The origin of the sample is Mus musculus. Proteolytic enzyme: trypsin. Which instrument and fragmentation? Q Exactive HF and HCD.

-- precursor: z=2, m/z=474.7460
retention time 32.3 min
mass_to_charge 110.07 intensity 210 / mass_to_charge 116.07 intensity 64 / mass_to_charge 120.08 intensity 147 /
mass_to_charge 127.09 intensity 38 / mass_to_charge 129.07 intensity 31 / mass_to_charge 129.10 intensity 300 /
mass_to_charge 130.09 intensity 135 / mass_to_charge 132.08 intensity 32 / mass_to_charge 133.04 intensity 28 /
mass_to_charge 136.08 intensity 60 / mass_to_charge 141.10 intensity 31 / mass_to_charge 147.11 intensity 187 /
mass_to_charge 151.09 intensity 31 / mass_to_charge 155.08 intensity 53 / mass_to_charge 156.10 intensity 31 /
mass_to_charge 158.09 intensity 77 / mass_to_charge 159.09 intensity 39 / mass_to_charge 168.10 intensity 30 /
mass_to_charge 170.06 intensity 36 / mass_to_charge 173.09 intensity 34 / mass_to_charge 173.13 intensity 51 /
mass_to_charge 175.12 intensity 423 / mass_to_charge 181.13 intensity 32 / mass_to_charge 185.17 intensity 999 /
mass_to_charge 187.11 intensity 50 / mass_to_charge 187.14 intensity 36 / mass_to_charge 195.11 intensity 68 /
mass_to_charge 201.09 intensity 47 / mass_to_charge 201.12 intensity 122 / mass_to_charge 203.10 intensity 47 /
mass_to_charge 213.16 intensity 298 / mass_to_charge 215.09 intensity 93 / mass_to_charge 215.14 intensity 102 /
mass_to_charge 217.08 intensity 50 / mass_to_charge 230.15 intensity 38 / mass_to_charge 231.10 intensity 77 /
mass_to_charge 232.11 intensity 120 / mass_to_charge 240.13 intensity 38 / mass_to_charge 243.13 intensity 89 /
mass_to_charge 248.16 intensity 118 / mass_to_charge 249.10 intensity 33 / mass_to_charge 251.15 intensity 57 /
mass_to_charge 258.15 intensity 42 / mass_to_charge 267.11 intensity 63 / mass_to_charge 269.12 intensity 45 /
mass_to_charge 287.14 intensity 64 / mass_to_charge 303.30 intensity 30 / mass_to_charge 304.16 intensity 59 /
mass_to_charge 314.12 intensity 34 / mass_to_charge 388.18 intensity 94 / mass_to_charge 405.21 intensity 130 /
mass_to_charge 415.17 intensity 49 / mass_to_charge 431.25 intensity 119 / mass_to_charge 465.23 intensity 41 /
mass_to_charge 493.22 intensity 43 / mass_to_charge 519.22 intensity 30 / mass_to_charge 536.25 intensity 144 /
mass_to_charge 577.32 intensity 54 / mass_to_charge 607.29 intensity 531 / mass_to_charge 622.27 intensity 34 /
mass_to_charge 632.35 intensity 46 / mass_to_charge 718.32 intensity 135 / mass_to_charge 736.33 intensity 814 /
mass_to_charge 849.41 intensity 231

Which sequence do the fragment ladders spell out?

Precursor (2+) at m/z 474.7460: neutral mass 947.477 Da.

We read the y series from the C-terminus, starting from water plus a proton (19.018):
y1 175.12: +156.10 = R
y2 304.16: +129.04 = E
y3 405.21: +101.05 = T
y4 536.25: +131.04 = M
y5 607.29: +71.04 = A
y6 736.33: +129.04 = E
y7 849.41: +113.08 = L/I
Between the last y ion and the whole peptide (MH+): 99.07 = V

Matched to VLEAMTER, 947.475 Da calc. Caveat: nothing in these steps tells L from I.

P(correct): 0.99
Identified fragments:
| m/z | ion |
|---|---|
| 175.12 | y1 |
| 304.16 | y2 |
| 405.21 | y3 |
| 536.25 | y4 |
| 607.29 | y5 |
| 736.33 | y6 |
| 849.41 | y7 |
| 213.16 | b2 |
| 158.09 | y1-NH3 |
| 287.14 | y2-NH3 |
| 388.18 | y3-NH3 |
| 519.22 | y4-NH3 |
| 718.32 | y6-H2O |
| 185.17 | a2 |
| 173.09 | int(EA-CO) |
| 201.09 | int(EA) |
| 203.10 | int(TE-CO) |
| 215.14 | int(LE-CO) |
| 231.10 | int(TE) |
| 243.13 | int(LE) |